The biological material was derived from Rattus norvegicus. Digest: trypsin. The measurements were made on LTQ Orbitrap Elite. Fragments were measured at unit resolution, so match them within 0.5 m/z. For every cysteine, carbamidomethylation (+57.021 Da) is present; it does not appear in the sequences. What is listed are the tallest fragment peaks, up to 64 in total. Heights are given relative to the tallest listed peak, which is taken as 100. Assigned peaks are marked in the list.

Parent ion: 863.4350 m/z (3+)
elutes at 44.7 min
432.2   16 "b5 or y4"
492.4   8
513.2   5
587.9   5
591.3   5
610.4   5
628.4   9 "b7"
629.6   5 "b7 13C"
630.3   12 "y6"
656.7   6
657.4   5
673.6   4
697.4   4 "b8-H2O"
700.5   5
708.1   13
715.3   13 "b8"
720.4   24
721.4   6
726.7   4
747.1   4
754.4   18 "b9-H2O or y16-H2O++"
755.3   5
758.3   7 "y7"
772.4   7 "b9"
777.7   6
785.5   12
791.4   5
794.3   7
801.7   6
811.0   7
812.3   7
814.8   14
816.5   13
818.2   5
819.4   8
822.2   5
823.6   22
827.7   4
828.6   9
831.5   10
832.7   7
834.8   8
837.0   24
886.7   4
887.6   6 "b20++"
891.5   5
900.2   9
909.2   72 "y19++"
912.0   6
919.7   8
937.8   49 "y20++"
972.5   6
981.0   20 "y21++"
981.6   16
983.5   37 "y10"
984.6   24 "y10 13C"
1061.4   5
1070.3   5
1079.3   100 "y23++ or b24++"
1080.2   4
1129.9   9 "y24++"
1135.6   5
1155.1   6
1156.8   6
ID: [Formyl]-SSGATPVSGPPPPAVSSTPAGQPTAVSR
Reliability: 0.15
Other contenders: S[Formyl]SGATPVSGPPPPAVSSTPAGQPTAVSR, probability 0.10; SS[Formyl]GATPVSGPPPPAVSSTPAGQPTAVSR, probability 0.10; SSGAT[Formyl]PVSGPPPPAVSSTPAGQPTAVSR, probability 0.05
Localization is not certain.